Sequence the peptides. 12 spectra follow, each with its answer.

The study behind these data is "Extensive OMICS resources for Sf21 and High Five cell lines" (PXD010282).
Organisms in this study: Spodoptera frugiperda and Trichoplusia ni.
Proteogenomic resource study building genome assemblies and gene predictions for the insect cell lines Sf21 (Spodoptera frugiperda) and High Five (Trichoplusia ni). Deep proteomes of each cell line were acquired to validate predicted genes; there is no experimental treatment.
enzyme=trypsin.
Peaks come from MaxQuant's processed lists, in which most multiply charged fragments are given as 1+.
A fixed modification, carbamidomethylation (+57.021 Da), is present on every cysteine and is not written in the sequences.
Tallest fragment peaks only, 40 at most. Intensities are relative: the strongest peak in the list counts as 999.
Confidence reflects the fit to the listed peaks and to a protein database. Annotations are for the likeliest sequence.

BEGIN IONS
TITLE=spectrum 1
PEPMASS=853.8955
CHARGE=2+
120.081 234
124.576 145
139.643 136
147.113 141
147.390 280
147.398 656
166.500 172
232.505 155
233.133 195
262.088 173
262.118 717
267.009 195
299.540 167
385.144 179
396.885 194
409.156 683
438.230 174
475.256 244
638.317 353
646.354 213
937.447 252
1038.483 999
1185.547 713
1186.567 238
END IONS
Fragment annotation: {"120.081": "immonium F", "147.113": "y1", "262.088": "NM[Oxidation] internal", "262.118": "b2", "409.156": "b3", "475.256": "y5", "638.317": "y6", "937.447": "y9", "1038.483": "y10", "1185.547": "y11"}
Match: FNM[Oxidation]LFTNGQYGEAAK, 99%
Calculated monoisotopic mass: 1705.7770 Da; Backbone bonds with an ion: 8 of 14

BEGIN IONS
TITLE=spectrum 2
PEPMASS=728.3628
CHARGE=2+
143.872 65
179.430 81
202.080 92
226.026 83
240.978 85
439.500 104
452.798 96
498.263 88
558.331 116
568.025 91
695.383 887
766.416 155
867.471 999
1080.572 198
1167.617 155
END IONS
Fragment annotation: {"202.080": "b2", "695.383": "y7", "766.416": "y8", "867.471": "y9", "1080.572": "y12", "1167.617": "y13"}
Match: SNSSGGVTAPAPASPR, 90%
Calculated monoisotopic mass: 1454.7114 Da; Backbone bonds with an ion: 6 of 15

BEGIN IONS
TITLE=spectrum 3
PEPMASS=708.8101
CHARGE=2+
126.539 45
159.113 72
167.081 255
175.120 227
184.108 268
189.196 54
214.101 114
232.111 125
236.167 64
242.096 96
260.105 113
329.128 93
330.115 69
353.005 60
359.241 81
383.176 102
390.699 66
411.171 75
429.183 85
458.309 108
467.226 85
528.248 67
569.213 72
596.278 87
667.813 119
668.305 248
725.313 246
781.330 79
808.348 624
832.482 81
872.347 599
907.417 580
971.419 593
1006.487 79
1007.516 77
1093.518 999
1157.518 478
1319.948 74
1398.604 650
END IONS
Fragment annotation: {"175.120": "y1", "232.111": "a2", "242.096": "b2-H2O", "260.105": "b2", "329.128": "b3-H2O", "330.115": "b3-NH3", "429.183": "b4-NH3", "467.226": "y3", "528.248": "b5-NH3", "725.313": "y5", "808.348": "y6-CH4SO", "872.347": "y6", "907.417": "y7-CH4SO", "971.419": "y7", "1006.487": "y8-CH4SO", "1093.518": "y9-CH4SO", "1157.518": "y9"}
Match: QMSVVM[Oxidation]EEYER, 99%
Calculated monoisotopic mass: 1415.6061 Da; Backbone bonds with an ion: 6 of 10

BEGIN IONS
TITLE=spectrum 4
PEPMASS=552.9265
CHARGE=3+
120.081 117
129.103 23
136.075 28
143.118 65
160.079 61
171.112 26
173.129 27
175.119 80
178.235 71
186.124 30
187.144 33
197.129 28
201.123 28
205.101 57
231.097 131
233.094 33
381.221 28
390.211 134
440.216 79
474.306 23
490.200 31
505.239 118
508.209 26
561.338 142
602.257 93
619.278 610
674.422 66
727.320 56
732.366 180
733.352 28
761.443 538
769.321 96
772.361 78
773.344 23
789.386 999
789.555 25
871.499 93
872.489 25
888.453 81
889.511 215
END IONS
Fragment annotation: {"120.081": "immonium F", "143.118": "GL-CO internal", "171.112": "GL internal", "175.119": "y1", "205.101": "a2", "233.094": "b2", "390.211": "y3", "490.200": "b5-H2O", "505.239": "y4", "508.209": "b5", "602.257": "y5-NH3", "619.278": "y5", "732.366": "y6", "769.321": "b7", "772.361": "y7-NH3", "789.386": "y7", "888.453": "y8"}
Match: MTSTSFNVGLNDNTR, 99%
Calculated monoisotopic mass: 1655.7573 Da; Backbone bonds with an ion: 9 of 14; Protein: Microtubule-associated protein Jupiter (LOC113499617, A0A7E5W639); Residues: 14-28

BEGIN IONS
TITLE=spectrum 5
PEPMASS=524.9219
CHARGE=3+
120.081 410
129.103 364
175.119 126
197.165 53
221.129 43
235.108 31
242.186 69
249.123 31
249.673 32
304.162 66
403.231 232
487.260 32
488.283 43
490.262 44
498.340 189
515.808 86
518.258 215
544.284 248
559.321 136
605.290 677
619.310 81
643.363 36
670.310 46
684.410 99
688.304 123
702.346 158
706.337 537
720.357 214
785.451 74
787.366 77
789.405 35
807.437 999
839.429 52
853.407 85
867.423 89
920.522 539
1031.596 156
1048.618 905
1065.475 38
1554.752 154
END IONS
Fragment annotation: {"120.081": "immonium F", "175.119": "y1", "235.108": "a2", "304.162": "y2", "403.231": "y3", "490.262": "b4", "518.258": "y4", "605.290": "y5", "619.310": "b5", "702.346": "b6-H2O", "706.337": "y6", "720.357": "b6", "839.429": "a7", "853.407": "y7", "867.423": "b7"}
Match: FDKVETFTSDVER, 99%
Calculated monoisotopic mass: 1571.7468 Da; Backbone bonds with an ion: 9 of 12; Protein: Ribosomal RNA-processing protein 8 (LOC113506594, A0A7E5WWL4); Residues: 366-378

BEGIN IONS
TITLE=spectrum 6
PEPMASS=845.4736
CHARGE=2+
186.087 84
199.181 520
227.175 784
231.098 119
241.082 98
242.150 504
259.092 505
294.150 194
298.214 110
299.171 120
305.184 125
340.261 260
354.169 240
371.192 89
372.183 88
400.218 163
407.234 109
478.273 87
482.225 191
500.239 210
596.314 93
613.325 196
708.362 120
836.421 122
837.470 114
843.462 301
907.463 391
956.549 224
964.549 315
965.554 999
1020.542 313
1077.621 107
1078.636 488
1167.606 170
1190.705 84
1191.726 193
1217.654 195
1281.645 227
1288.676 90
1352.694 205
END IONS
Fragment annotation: {"231.098": "a2", "241.082": "b2-H2O", "242.150": "LGA internal", "259.092": "b2", "305.184": "y3", "354.169": "b3-H2O", "371.192": "ELQ internal", "372.183": "b3", "482.225": "b4-H2O", "500.239": "b4", "613.325": "b5", "964.549": "y10", "1077.621": "y11", "1190.705": "y12"}
Match: EELQLLGASALFIASK, 90%
Calculated monoisotopic mass: 1688.9349 Da; Backbone bonds with an ion: 6 of 15

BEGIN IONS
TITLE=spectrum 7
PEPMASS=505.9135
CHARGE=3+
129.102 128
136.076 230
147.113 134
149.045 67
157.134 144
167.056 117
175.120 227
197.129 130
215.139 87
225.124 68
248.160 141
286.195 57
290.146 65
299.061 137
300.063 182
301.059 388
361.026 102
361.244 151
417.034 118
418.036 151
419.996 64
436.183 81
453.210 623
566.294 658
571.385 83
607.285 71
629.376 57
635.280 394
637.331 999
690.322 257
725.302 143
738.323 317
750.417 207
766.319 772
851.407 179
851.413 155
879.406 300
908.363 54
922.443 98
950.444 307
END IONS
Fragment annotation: {"136.076": "immonium Y", "175.120": "y1", "290.146": "y2", "436.183": "y3-NH3", "453.210": "y3", "566.294": "y4", "607.285": "a5", "635.280": "b5", "637.331": "y5", "738.323": "a6", "750.417": "y6", "766.319": "b6", "851.413": "a7", "879.406": "b7", "922.443": "a8", "950.444": "b8"}
Match: YGREEMLALYDR, 99%
Calculated monoisotopic mass: 1514.7188 Da; Backbone bonds with an ion: 7 of 11

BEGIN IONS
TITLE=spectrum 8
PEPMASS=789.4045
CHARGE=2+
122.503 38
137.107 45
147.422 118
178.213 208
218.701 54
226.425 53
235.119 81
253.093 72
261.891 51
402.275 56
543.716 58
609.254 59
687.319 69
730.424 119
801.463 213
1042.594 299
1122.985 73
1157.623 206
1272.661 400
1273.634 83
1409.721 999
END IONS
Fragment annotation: {"235.119": "PH internal", "253.093": "HD internal", "730.424": "y7", "801.463": "y8", "1157.623": "y12", "1272.661": "y13", "1409.721": "y14"}
Match: APHDDGALAGQTGVLR, 90%
Calculated monoisotopic mass: 1576.7958 Da; Backbone bonds with an ion: 5 of 15; Protein: Transcription elongation factor SPT5 (LOC113493058, A0A7E5VEG3); Residues: 973-988

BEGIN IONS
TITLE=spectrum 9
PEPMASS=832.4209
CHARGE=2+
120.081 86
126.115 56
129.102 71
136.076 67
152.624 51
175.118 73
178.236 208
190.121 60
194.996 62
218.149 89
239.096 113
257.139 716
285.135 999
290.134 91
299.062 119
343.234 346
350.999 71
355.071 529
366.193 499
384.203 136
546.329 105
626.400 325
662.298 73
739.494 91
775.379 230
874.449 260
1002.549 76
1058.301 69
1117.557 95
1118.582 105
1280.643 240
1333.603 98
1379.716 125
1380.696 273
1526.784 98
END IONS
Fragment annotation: {"120.081": "immonium F", "129.102": "y1-H2O", "136.076": "immonium Y", "218.149": "y2", "257.139": "a2", "285.135": "b2", "366.193": "b3-H2O", "384.203": "b3", "546.329": "y5", "662.298": "b5", "775.379": "b6", "874.449": "b7", "1002.549": "y9", "1117.557": "y10", "1280.643": "y11", "1333.603": "b11", "1379.716": "y12", "1526.784": "y13"}
Match: HFVYDLVEDTNIAK, 99%
Calculated monoisotopic mass: 1662.8253 Da; Backbone bonds with an ion: 10 of 13; Protein: Large ribosomal subunit protein bL9m (LOC113504868, A0A7E5WQY6); Residues: 51-64

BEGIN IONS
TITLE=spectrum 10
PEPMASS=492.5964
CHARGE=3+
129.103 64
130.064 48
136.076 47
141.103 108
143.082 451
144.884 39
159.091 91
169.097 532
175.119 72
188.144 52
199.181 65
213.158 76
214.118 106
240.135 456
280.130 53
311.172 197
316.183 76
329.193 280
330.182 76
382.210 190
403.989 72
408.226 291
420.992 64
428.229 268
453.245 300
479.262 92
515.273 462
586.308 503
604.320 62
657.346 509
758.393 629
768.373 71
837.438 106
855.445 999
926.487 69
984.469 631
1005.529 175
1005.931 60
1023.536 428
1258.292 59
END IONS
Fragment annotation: {"141.103": "AP-CO internal", "143.082": "b2", "159.091": "immonium W", "169.097": "AP internal", "175.119": "y1", "214.118": "b3", "240.135": "AAP internal", "311.172": "b4", "329.193": "y3", "382.210": "b5", "408.226": "PAAPA internal", "428.229": "y8++", "453.245": "b6", "515.273": "y4", "586.308": "y5", "657.346": "y6", "758.393": "y7", "837.438": "y8-H2O", "855.445": "y8", "926.487": "y9", "1005.529": "y10-H2O", "1023.536": "y10"}
Match: AAAPAAPAPTAAWGPR, 99%
Calculated monoisotopic mass: 1474.7681 Da; Backbone bonds with an ion: 13 of 15; Protein: Vigilin-like (LOC113506981, A0A7E5WZK8); Residues: 1247-1262

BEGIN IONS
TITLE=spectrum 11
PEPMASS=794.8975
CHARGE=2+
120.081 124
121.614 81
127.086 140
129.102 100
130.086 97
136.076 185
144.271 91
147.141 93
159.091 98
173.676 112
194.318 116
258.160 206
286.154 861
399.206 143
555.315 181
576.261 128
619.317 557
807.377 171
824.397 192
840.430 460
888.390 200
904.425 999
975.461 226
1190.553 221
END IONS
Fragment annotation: {"129.102": "y1-H2O", "130.086": "y1-NH3", "159.091": "immonium W", "258.160": "a2", "286.154": "b2", "555.315": "y5-CH4SO", "619.317": "y5", "807.377": "y7", "840.430": "y8-CH4SO", "904.425": "y8", "975.461": "y9", "1190.553": "y11"}
Match: VWISQAPGMPM[Oxidation]VEK, 90%
Calculated monoisotopic mass: 1587.7789 Da; Backbone bonds with an ion: 6 of 13

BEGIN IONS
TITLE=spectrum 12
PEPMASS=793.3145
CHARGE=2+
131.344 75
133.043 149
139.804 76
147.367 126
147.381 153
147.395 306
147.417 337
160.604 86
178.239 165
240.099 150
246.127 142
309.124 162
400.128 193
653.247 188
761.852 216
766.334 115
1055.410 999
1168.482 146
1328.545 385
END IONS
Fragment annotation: {"133.043": "immonium C(cam)", "240.099": "b2-H2O", "400.128": "b3-H2O", "653.247": "y5", "766.334": "y6", "1055.410": "y8", "1168.482": "y9", "1328.545": "y10"}
Match: EQCICEICTCGR, 90%
Calculated monoisotopic mass: 1584.6153 Da; Backbone bonds with an ion: 5 of 11